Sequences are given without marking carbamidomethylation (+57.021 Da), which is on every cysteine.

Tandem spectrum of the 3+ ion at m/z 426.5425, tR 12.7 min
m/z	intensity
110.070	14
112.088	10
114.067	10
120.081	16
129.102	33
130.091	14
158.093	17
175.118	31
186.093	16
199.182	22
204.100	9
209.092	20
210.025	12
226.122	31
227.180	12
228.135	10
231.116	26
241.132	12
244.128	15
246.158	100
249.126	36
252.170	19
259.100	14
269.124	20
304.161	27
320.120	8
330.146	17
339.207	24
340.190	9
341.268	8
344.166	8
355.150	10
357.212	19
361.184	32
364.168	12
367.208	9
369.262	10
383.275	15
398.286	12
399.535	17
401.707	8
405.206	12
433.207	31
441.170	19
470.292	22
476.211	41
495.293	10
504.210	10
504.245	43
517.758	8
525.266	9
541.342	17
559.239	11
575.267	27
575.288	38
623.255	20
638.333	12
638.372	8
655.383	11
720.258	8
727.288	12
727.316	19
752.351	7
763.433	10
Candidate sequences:
#1 DKLLANM[+15.9949]DDAR - secure, 99%
Mods: oxidation on M7
Elemental formula: C51H88N16O20S
Precursor error: -1.9 ppm
Explained intensity: 36%
Bond coverage: 9 of 10
Neutral mass: 1276.606 Da
Order not shown by the fragments: D1-K2
Peak labels:
- 112.088: imm(R-NH3)
- 158.093: y1-NH3
- 175.118: y1
- 226.122: b2-H2O
- 244.128: b2
- 246.158: y2
- 339.207: b3-H2O
- 340.190: b3-NH3
- 357.212: b3
- 361.184: y3
- 401.707: b7²⁺
- 470.292: b4
- 476.211: y4
- 517.758: y9²⁺
- 541.342: b5
- 623.255: y5
- 655.383: b6
- 720.258: y6-NH3

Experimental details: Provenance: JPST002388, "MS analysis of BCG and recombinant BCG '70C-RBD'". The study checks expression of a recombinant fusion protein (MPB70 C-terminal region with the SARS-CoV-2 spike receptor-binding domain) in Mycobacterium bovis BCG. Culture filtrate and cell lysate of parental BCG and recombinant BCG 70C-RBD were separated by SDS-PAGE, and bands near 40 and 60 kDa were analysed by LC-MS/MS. The sample: organism: Mycobacterium bovis BCG; medium: Sauton medium; extract: SDS-PAGE gel band, in-gel trypsin digest. Proteins were digested with trypsin. Acquired on TripleTOF 5600.